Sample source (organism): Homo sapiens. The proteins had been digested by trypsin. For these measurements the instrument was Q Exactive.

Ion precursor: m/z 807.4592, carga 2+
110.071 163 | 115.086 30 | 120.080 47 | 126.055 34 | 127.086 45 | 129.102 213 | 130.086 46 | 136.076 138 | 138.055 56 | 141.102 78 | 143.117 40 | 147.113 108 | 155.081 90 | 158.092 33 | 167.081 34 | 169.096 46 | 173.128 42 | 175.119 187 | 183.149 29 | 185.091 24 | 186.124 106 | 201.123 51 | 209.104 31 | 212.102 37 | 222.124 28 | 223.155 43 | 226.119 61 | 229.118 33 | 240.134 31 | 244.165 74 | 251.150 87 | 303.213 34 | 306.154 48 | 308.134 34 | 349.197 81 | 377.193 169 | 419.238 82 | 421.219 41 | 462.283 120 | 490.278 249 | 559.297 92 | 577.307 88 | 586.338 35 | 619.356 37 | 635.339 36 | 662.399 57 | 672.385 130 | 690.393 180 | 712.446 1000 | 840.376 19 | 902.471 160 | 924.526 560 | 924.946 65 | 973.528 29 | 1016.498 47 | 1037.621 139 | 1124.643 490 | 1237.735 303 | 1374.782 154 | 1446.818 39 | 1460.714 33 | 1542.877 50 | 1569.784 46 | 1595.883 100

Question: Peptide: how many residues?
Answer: Its length is 15 residues.

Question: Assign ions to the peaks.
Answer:
| m/z | ion |
|---|---|
| 175.12 | y1 |
| 303.21 | y2 |
| 712.45 | y6 |
| 924.53 | y8 |
| 1037.62 | y9 |
| 1124.64 | y10 |
| 1237.74 | y11 |
| 1374.78 | y12 |
| 1542.88 | y14 |
| 169.10 | b2 |
| 240.13 | b3 |
| 377.19 | b4 |
| 490.28 | b5 |
| 577.31 | b6 |
| 690.39 | b7 |
| 902.47 | b9 |
| 158.09 | y1-NH3 |
| 222.12 | b3-H2O |
| 559.30 | b6-H2O |
| 672.39 | b7-H2O |
| 141.10 | a2 |
| 349.20 | a4 |
| 462.28 | a5 |
| 662.40 | a7 |
| 173.13 | int(LS-CO) |
| 201.12 | int(LS) |
| 209.10 | int(AH) |
| 223.16 | int(HL-CO) |
| 226.12 | int(PQ) |
| 251.15 | int(HL) |
| 306.15 | int(PAH) |
| 419.24 | int(PAHL) |
| 619.36 | int(PAHLSL) |
| 110.07 | H immonium |

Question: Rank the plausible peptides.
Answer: APAHLSLPDPQALKR
Match confidence: 99%
Alternatives: nothing close

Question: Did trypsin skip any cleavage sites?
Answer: 1, after K14.

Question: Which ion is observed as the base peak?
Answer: m/z 712.446 corresponds to y6, i.e. the last 6 residues (PQALKR), charge 1+.